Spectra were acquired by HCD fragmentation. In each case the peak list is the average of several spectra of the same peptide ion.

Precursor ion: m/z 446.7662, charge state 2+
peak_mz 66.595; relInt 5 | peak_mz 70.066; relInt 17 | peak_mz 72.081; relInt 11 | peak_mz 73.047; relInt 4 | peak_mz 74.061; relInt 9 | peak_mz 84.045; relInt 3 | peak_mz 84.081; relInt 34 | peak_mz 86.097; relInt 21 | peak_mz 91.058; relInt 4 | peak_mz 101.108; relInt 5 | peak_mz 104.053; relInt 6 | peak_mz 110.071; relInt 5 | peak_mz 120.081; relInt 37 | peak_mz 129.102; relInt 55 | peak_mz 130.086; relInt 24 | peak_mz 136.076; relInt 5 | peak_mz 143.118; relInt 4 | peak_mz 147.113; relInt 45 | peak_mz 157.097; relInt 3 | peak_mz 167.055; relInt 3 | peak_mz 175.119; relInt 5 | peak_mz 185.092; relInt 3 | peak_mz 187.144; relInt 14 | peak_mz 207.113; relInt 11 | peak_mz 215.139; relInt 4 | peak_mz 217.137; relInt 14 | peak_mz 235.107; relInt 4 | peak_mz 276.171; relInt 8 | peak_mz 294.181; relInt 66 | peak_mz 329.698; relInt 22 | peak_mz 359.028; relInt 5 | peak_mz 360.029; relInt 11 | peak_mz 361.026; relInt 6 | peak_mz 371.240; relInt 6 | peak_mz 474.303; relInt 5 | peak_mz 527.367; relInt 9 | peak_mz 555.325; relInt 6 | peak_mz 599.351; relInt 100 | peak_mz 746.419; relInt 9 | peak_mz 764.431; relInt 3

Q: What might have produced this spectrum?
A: TLRLDFK
Chance of being right: 98%

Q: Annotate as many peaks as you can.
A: a1 74.061, imm K-NH3 84.081, imm L/I 86.097, imm K 101.108, imm F 120.081, y1-H2O 129.102, y1-NH3 130.086, y1 147.113, a2 187.144, b2 215.139, y2-H2O 276.171, y2 294.181, b3 371.240, b5 599.351, b6 746.419